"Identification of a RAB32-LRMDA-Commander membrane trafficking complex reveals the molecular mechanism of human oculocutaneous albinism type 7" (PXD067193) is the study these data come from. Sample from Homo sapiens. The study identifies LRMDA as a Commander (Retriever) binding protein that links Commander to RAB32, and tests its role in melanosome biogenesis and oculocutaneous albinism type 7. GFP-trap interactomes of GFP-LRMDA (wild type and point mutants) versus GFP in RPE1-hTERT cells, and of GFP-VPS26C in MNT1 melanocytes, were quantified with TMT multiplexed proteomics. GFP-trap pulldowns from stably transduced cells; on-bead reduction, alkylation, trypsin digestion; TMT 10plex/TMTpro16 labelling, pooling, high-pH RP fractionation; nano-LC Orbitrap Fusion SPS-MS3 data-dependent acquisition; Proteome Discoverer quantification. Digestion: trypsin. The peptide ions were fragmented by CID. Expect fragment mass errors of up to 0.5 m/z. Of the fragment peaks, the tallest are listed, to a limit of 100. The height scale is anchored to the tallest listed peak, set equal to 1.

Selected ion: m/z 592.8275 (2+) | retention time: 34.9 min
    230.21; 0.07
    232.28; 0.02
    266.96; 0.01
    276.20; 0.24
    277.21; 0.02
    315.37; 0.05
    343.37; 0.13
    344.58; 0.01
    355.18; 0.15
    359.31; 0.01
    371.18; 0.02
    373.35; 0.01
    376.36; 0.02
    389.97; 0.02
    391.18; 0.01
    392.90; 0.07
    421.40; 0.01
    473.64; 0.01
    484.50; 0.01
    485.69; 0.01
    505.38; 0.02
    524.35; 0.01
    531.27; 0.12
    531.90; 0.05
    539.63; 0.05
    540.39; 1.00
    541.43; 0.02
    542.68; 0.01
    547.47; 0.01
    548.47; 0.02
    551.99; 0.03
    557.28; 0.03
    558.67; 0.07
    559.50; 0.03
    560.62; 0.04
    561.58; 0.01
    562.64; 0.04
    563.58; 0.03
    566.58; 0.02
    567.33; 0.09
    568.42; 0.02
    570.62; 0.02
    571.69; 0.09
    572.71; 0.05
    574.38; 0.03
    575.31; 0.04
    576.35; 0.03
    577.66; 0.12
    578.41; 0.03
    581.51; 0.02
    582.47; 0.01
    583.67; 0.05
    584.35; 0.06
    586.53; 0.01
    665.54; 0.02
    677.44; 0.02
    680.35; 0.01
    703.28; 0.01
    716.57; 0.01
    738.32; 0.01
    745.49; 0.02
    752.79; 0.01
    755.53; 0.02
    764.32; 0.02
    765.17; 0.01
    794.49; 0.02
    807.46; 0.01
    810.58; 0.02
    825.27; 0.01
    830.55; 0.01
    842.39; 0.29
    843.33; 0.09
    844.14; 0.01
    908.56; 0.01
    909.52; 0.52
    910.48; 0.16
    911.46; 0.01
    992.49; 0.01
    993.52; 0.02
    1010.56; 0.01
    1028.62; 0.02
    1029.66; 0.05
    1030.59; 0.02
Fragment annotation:
- b6, 909.52
- y7, 842.39
- y2, 276.20
- b6 M+1, 910.48
- b1, 343.37
- y7 M+1, 843.33
- a1, 315.37
- b5, 794.49
Peptide: [+229.1629]-LPPQEDTR
P(correct): 0.95
Mass error: +0.4 ppm
Matched intensity: 32%
Bond coverage: 3 of 7
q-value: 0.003
From protein: Coiled-coil domain-containing protein 22 (CCDC22, O60826)
Species: Homo sapiens
Observed mass: 1183.640 Da